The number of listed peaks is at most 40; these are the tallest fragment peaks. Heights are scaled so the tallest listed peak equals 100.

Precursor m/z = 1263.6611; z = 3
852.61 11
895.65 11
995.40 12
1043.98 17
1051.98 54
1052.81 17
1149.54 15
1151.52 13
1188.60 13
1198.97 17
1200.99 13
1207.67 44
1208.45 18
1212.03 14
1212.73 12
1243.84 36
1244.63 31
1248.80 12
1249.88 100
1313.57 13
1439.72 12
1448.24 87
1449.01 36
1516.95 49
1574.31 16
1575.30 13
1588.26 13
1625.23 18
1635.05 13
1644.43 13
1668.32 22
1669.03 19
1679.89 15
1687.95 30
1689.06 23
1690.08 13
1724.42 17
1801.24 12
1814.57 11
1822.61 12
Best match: (carb)-LAVQSTDHPTALVLTRQNLPTIDQTSEEALAGVEK
Confidence: 0.30
Alternative assignments: n/a
Measured neutral mass: 3787.961 Da
Annotation: b8 = 895.65, b18 2+ = 995.40, b19 2+ = 1051.98, y34 3+ = 1212.03, y24 2+ = 1313.57, y27 2+ = 1448.24, y29 2+ = 1574.31, b30-H2O 2+ = 1635.05, y31 2+ = 1668.32, y16 = 1687.95, y16 isotope = 1689.06

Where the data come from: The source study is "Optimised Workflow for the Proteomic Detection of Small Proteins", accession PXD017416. The sample was taken from Bacillus subtilis subsp. subtilis str. 168. Sample conditions: strain: 168 trp+; material: cells; extract: Lys-C digest; method: LTQ Orbitrap Elite, CID. Ion dissociation was performed by CID. Fragment masses are of low resolution, good to about 0.5 m/z.